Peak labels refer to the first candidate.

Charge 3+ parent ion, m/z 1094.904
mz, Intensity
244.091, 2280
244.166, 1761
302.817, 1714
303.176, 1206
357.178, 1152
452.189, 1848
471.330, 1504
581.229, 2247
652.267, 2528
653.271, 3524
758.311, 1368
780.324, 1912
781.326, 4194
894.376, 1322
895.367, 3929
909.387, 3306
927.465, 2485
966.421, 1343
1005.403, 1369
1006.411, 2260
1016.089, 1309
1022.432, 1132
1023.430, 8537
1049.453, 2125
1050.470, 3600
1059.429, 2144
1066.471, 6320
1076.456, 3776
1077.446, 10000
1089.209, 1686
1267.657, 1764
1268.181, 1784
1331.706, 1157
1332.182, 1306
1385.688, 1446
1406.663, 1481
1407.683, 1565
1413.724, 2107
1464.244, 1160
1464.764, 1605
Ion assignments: 244.091 -> b2, 357.178 -> b3, 471.330 -> y4, 1016.089 -> y17^2+, 1089.209 -> precursor-NH3^3+, 1267.657 -> y21^2+, 1331.706 -> y22^2+, 1406.663 -> b23^2+
Peptide candidates:
1. NELTYQMEQDHNLQSVLQERELLPVKK (confidence 60%)
2. something unlisted (confidence 40%)
Neutral mass: 3281.690 Da

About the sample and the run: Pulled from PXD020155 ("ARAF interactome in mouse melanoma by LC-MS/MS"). The origin of the sample is Mus musculus. Sample details: strain: NRAS-mutated mouse melanoma cells; material: cultured melanoma cells; medium: HAM F-12 with 10% fetal bovine serum; extract: anti-ARAF immunoprecipitation, on-bead tryptic digest. Digested with trypsin. Fragmentation: HCD; instrument: Q Exactive HF-X.